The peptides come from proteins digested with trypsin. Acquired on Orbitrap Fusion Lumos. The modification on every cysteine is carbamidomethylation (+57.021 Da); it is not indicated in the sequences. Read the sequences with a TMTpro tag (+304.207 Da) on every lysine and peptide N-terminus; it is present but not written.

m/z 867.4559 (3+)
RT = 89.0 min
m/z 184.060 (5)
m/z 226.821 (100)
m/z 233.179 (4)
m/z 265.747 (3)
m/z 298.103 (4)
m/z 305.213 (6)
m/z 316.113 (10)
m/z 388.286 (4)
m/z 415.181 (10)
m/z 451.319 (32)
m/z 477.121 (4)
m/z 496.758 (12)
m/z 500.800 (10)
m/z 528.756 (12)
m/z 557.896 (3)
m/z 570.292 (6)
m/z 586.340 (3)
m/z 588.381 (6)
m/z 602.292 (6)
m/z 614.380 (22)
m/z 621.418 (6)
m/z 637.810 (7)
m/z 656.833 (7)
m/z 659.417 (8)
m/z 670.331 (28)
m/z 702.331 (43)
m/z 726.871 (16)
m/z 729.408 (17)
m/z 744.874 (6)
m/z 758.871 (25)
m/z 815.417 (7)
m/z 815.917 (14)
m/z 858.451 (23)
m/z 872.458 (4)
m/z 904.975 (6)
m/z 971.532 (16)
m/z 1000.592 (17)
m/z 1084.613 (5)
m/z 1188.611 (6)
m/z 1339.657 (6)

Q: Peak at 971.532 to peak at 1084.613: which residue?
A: Observed difference: 113.081. Matching residue: leucine or isoleucine (L/I). Residue mass: 113.084.

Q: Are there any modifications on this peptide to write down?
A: Yes, namely oxidation on M5.

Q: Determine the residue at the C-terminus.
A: That is lysine (K).

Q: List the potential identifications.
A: RGFEM[Oxidation]DFAELLLEDYK
P(correct): 99%

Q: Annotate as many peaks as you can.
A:
702.331 b9^2+
451.319 y1
758.871 b10^2+
858.451 y4
614.380 y2
729.408 y3
971.532 y5
528.756 b6^2+
637.810 b8^2+
815.417 b11^2+
1339.657 b9-CH4SO
305.213 cleaved tag
602.292 b7^2+
1084.613 y6

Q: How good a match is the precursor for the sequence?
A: Calc. m/z 867.4569, error -1.2 ppm.

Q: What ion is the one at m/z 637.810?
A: The signal at m/z 637.810 corresponds to b8^2+, namely the first 8 residues (RGFEMDFA), charge 2+.